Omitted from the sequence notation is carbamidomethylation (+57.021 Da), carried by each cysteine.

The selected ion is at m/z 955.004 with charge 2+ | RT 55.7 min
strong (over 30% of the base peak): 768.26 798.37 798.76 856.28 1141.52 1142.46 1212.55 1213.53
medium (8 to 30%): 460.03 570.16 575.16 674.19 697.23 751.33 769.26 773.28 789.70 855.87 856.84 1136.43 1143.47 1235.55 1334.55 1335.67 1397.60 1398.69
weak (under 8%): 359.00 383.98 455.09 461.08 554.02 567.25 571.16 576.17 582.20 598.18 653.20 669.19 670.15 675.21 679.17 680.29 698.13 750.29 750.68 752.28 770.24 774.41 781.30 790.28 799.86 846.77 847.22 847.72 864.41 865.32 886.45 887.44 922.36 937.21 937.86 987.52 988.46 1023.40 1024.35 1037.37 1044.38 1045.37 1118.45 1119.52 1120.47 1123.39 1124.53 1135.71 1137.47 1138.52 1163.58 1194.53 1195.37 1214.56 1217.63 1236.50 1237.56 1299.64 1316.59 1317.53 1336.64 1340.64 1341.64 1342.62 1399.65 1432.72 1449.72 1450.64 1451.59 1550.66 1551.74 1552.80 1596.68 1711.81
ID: VVDPTGQAPGTIVVDTPSR, almost certain, 99%
Modifications: none; Molecular formula: C82H137N23O29; Calculated mass: 1907.9953 Da; Intensity explained: 75%; Cleavages seen: 14 of 18; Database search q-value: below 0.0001; Precursor neutral mass: 1907.993 Da
Peak labels: 359.00 -> y3, 460.03 -> y4, 461.08 -> y4 iso1, 575.16 -> y5, 576.17 -> y5 iso1, 669.19 -> a7, 674.19 -> y6, 675.21 -> y6 iso1, 679.17 -> b7-18, 697.23 -> b7, 698.13 -> b7 iso1, 750.29 -> b8-18, 751.33 -> b8-17, 752.28 -> b8-17 iso1, 768.26 -> b8, 769.26 -> b8 iso1, 773.28 -> y7, 774.41 -> y7 iso1, 798.76 -> y16^2, 856.28 -> y17^2, 865.32 -> b9, 886.45 -> y8, 922.36 -> b10, 1023.40 -> b11, 1024.35 -> b11 iso1, 1044.38 -> y10, 1045.37 -> y10 iso1, 1118.45 -> b12-18, 1119.52 -> b12-17, 1120.47 -> b12-17 iso1, 1123.39 -> y11-18, 1136.43 -> b12, 1137.47 -> b12 iso1, 1141.52 -> y11, 1142.46 -> y11 iso1, 1194.53 -> y12-18, 1195.37 -> y12-18 iso1, 1212.55 -> y12, 1213.53 -> y12 iso1, 1217.63 -> b13-18, 1235.55 -> b13, 1236.50 -> b13 iso1, 1316.59 -> b14-18, 1334.55 -> b14, 1335.67 -> b14 iso1, 1340.64 -> y13, 1341.64 -> y13 iso1, 1397.60 -> y14, 1398.69 -> y14 iso1, 1449.72 -> b15, 1450.64 -> b15 iso1, 1550.66 -> b16

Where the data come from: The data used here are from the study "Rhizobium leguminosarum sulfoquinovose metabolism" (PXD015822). Source organism: Rhizobium cf. leguminosarum. Conditions of this sample: material: whole cell lysate; treatment: sulfoquinovose. Digestion protease: trypsin. MS instrument: LTQ Orbitrap Elite | fragmentation: CID. Expect fragment mass errors of up to 0.5 m/z.